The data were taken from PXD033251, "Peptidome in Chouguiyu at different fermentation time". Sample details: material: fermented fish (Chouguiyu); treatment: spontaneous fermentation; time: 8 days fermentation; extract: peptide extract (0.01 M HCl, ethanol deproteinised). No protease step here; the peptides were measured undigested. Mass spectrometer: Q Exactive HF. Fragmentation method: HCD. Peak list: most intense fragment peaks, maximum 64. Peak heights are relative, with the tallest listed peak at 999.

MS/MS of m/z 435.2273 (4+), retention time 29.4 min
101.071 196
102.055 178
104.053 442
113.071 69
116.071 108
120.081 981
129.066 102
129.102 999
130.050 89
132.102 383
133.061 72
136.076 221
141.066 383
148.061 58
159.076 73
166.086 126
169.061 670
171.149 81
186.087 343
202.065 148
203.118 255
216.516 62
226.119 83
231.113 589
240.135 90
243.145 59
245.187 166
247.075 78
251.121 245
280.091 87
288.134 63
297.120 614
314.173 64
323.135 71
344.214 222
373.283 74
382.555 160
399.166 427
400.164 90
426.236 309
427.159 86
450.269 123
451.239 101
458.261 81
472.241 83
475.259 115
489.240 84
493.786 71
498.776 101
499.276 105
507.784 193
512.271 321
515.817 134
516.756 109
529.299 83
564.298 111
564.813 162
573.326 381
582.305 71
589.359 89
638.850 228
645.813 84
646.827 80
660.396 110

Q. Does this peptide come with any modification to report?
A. Negative.

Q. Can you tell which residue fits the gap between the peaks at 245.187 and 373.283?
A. Gap of 128.096 observed, consistent with residue mass 128.095 for lysine (K).

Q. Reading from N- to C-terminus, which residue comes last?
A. Leucine or isoleucine (L/I).

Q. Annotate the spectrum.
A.
m/z 132.10: y1
m/z 245.19: y2
m/z 373.28: y3
m/z 589.36: y5
m/z 660.40: y6
m/z 515.82: y9^2
m/z 344.21: y9^3
m/z 573.33: y10^2
m/z 382.56: y10^3
m/z 638.85: y11^2
m/z 426.24: y11^3
m/z 475.26: y12^3
m/z 564.81: y10-17^2
m/z 169.06: b2-18
m/z 297.12: b3-18
m/z 102.06: a1
m/z 159.08: a2
m/z 186.09: GQ internal
m/z 243.15: NK internal
m/z 247.08: MD internal
m/z 458.26: SEKL internal
m/z 101.07: immonium Q
m/z 104.05: immonium M
m/z 120.08: immonium F

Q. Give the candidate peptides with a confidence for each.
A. EGQFMDNKKASEKLL (confident, 99%)

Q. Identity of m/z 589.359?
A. mz=589.359; ion=y5; description=the last 5 residues (SEKLL), charge 1+

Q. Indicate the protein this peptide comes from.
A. Fast skeletal muscle myosin heavy chain isoform 2 (G0YU49), residues 735 to 749; it is shared, with other genes numbering 4.

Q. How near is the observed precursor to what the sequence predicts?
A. Calculated m/z: 435.2265; error: +1.9 ppm.

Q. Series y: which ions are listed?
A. y1, y2, y3, y5, y6, y9, y10, y11 and y12.